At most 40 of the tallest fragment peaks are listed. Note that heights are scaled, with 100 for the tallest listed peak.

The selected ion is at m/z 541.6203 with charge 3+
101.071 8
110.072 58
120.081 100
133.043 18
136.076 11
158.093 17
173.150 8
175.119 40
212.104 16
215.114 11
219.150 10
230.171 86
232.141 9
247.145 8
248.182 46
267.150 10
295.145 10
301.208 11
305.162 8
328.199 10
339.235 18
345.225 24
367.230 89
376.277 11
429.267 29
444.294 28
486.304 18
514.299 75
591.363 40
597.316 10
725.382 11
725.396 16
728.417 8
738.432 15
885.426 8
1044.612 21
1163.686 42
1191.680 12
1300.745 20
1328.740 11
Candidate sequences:
#1 [TMT6plex]-HFPNC[Carbamidomethyl]FFVLGR | firm, 99%
Molecular formula: C74[13C]4H112N19[15N]O16S | Share of listed intensity explained: 73% | Bond coverage: 9 of 10 | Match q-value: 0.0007 | From protein: E3 ubiquitin-protein ligase XIAP (XIAP, P98170) | Residues the ladder does not order: P3-N4
Peak annotations: 110.072 (H immonium) | 120.081 (F immonium) | 133.043 (C(cam) immonium) | 158.093 (y1-NH3) | 175.119 (y1) | 212.104 (internal-PN) | 215.114 (y2-NH3) | 219.150 (internal-FV-CO) | 230.171 (intact tag) | 232.141 (y2) | 247.145 (internal-FV) | 267.150 (internal-FF-CO) | 295.145 (internal-FF) | 328.199 (y3-NH3) | 339.235 (a1) | 345.225 (y3) | 367.230 (b1) | 444.294 (y4) | 486.304 (a2) | 514.299 (b2) | 591.363 (y5) | 725.396 (b4) | 738.432 (y6) | 885.426 (b5)

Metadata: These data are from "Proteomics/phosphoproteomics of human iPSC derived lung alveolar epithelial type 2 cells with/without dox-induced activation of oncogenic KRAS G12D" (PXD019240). Source organism: Homo sapiens. The peptides result from digestion with trypsin. MS used: Q Exactive HF-X. These are deconvoluted peaks, so an ion of higher charge, the precursor included, can appear at its 1+ m/z.